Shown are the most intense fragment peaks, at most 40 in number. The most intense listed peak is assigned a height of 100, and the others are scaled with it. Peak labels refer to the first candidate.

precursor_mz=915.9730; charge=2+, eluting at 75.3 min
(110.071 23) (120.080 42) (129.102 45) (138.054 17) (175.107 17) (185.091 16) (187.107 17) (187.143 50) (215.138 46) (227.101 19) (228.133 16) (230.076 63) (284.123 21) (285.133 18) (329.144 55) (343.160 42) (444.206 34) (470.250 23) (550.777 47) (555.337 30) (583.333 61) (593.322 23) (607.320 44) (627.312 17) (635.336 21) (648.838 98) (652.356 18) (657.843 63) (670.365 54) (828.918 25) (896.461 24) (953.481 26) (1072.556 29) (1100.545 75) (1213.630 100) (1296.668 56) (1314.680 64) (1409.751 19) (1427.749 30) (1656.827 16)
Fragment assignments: y2 175.11; b4 470.25; b5 583.33; b6 670.37; b8 896.46; b9 953.48; b10 1100.55; b10++ 550.78; b11 1213.63; b11++ 607.32; b12 1314.68; b12++ 657.84; b15 1656.83; b15++ 828.92; b6-H2O 652.36; b12-H2O 1296.67; b12-H2O++ 648.84; b13-H2O 1409.75; a5 555.34; a10 1072.56; int SP 185.09; int LT-CO 187.14; int LT 215.14; int PE 227.10; int IN 228.13; int ND 230.08; int PEG 284.12; int FH 285.13; int NDV 329.14; int IND 343.16; int TIND 444.21; H immonium 110.07; F immonium 120.08
Plausible peptides:
1. GKFHISPEGFLTINDVG [very high]
Mods: none; Elemental formula: C84H127N21O25; Precursor error: +0.1 ppm; Explained intensity: 89%; Bond coverage: 9 of 16; Neutral mass: 1829.931 Da; Residues the ladder does not order: G1-H4, P7-E8, I13-D15, V16-G17

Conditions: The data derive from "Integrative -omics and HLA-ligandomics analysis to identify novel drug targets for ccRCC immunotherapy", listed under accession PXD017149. The origin of the sample is Homo sapiens. Sample details: material: tumor tissue; clinical group: clear cell renal cell carcinoma; extract: HLA class II peptides (Tü39 and L243 immunoprecipitation). Protease treatment was omitted before the peptides were measured. Instrument used: LTQ Orbitrap. Fragmentation used: HCD.